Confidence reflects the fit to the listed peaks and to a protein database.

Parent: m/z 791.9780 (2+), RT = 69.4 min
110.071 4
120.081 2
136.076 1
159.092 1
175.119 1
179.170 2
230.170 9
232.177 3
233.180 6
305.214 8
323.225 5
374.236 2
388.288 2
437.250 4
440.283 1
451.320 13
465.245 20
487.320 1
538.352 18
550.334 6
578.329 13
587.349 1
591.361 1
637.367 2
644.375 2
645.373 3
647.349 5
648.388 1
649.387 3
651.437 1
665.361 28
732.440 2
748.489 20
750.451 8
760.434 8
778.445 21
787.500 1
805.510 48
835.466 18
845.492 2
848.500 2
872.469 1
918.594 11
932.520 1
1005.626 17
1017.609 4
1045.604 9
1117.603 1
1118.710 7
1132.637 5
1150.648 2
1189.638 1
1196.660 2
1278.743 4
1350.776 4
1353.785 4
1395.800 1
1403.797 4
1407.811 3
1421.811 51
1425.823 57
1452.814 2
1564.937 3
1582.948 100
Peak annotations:
* 451.32 = y1 +K[TMTpro]
* 538.35 = y2 +S
* 651.44 = y3 +I
* 748.49 = y4 +P
* 805.51 = y5 +G
* 918.59 = y6 +I
* 1005.63 = y7 +S
* 1118.71 = y8 +I
* 465.25 = b1 +[TMTpro]-C[Carbamidomethyl]
* 578.33 = b2 +I
* 665.36 = b3 +S
* 778.45 = b4 +I
* 835.47 = b5 +G
* 932.52 = b6 +P
* 1045.60 = b7 +I
* 1132.64 = b8 +S
* 787.50 = y5-H2O
* 647.35 = b3-H2O
* 760.43 = b4-H2O
* 437.25 = a1
* 550.33 = a2
* 637.37 = a3
* 750.45 = a4
* 1017.61 = a7
* 1582.95 = parent
* 305.21 = cleaved tag
Proposed peptides:
  [TMTpro]-C[Carbamidomethyl]ISIGPISK[TMTpro] 0.99
PTMs: a TMTpro tag on the N-terminus, carbamidomethylation on C1 and a TMTpro tag on K9
Molecular formula: C58[13C]14H125N13[15N]4O19S
Precursor mass error: +0.3 ppm
Explained intensity: 67%
Bonds covered: 8 of 8
From protein: Lanosterol synthase (Lss, P48450)
Protein's organism: Rattus norvegicus
Residues whose order the peaks leave open: none

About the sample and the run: The sample originates from Rattus norvegicus. Protease used: trypsin. For these measurements the instrument was Q Exactive HF.